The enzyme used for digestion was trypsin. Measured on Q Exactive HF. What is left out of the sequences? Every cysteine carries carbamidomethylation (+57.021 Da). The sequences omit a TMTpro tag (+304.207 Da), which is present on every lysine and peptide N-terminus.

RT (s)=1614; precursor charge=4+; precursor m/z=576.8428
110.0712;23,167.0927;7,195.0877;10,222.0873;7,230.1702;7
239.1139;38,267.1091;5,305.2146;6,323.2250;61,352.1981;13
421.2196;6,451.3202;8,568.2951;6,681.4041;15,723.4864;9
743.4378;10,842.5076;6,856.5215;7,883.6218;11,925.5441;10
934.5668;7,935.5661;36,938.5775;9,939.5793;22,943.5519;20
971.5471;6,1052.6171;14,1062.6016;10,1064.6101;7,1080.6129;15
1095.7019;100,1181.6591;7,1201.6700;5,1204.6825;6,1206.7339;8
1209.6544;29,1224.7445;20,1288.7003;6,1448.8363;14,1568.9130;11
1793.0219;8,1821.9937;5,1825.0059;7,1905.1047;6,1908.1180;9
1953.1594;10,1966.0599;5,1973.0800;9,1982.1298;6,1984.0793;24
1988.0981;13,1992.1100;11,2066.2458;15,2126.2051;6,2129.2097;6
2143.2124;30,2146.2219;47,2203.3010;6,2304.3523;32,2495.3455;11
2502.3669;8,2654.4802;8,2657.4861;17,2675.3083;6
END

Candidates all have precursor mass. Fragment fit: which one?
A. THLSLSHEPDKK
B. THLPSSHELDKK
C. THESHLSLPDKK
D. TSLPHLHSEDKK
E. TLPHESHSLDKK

Answer A: THLSLSHEPDKK. Looking at matched b and y ions, we get 11 for A, 2 for B, 4 for C, 2 for D and 2 for E.

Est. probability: 99%
Assignments: 1095.70 is y4, 2304.35 is parent, 1209.65 is b8, 110.07 is H immonium, 943.55 is b6, 1224.74 is y5, 681.40 is y6++, 1080.61 is b7, 1052.62 is a7, 1448.84 is y7, 883.62 is y2, 925.54 is b6-H2O, 1062.60 is b7-H2O, 743.44 is b4, 1206.73 is y5-H2O, 451.32 is y1, 1181.66 is a8, 856.52 is b5, 1288.70 is b9-H2O, 305.21 is whole tag